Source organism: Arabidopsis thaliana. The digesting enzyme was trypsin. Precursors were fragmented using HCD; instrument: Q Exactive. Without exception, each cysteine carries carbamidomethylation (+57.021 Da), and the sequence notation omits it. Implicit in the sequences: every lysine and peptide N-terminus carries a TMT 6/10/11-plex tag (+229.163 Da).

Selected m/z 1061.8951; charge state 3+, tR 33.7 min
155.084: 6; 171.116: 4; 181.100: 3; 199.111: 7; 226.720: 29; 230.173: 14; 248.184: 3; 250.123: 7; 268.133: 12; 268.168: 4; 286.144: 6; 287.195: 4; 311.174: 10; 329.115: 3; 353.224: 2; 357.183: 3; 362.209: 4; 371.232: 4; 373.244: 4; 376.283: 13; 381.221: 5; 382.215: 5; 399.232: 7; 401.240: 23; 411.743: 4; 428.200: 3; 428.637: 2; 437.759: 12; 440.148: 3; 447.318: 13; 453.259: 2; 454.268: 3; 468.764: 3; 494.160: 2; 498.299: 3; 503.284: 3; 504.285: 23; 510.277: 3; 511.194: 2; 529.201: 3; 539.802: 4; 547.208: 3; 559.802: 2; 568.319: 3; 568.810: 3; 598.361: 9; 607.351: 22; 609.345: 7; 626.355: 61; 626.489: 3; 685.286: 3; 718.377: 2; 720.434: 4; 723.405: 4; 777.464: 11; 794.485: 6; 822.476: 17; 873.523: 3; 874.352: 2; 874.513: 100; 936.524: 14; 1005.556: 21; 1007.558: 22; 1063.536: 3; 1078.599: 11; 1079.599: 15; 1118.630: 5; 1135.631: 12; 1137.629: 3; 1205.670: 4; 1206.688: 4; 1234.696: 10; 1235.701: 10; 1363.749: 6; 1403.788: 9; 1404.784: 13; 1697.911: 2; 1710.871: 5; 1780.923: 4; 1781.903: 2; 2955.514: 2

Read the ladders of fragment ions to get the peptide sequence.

The precursor's neutral mass is 3182.663 Da, given m/z 1061.8951 and charge 3+.

Series: y; read from: C-terminus; start: water plus a proton (19.018):
y1 376.283: +357.265 = K(+229.16)
y2 447.318: +71.035 = A
y3 607.351: +160.033 = C(+57.02)
y4 720.434: +113.083 = L/I
y5 777.464: +57.030 = G
y6 874.513: +97.049 = P
y7 1005.556: +131.043 = M
y8 1118.630: +113.074 = L/I
y9 1205.670: +87.040 = S
y11 1403.788: +198.118 = a gap that could be P + T, or V + V
How far from the last y ion to MH+? 1779.88 = a gap, left open

Starting from a proton (1.007), the b series reads from the N-terminus:
b1 287.195: +286.188 = G with the terminal +229.16
b2 401.240: +114.045 = N
b3 498.299: +97.059 = P
b4 626.355: +128.056 = Q
b5 723.405: +97.050 = P
b6 822.476: +99.071 = V
b7 936.524: +114.048 = N
b8 1007.558: +71.034 = A
b9 1078.599: +71.041 = A
b10 1135.631: +57.032 = G
b11 1234.696: +99.065 = V
b12 1363.749: +129.053 = E

Given the precursor mass, the b ion at 1363.749 and the y ion at 1403.788 break bonds that are 417.14 apart: a gap, left open

From these steps alone: GNPQPVNAAGVE[417.14 Da][198.118 Da]SLMPGLCAK. Mass does not tell L from I, so L stands for either.

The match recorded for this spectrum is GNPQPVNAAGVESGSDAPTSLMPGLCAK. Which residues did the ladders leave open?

417.14 = SGSDA (calculated 417.150)
198.118 = PT (calculated 198.100)
Whole peptide: calculated 3182.611 Da, measured 3182.663.

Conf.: high
Ions assigned:
ion	m/z
y6	874.513
b4	626.355
b2	401.240
b8	1007.558
y3	607.351
y7	1005.556
b6	822.476
whole tag	230.173
b7	936.524
y1	376.283
y11 iso1	1404.784
y2	447.318
b10	1135.631
int. GVE-H2O	268.133
y6^2	437.759
y5	777.464
b9	1078.599
int. PVN	311.174
b11 iso1	1235.701
b11	1234.696
y11	1403.788
a4	598.361
int. PTSL	399.232
int. PT	199.111
int. PG	155.084
a6	794.485
b12	1363.749
int. GVE	286.144
int. PVNA	382.215
y8	1118.630
y4	720.434
a11	1206.688
y9	1205.670
int. PGL	268.168
a2	373.244
b5	723.405
int. GL	171.116
b1	287.195
b17	1780.923
int. AGVE	357.183
int. PVNAAG	510.277
int. PT-H2O	181.100
b3	498.299
y7^2	503.284
int. PGLC	428.200
b17 iso1	1781.903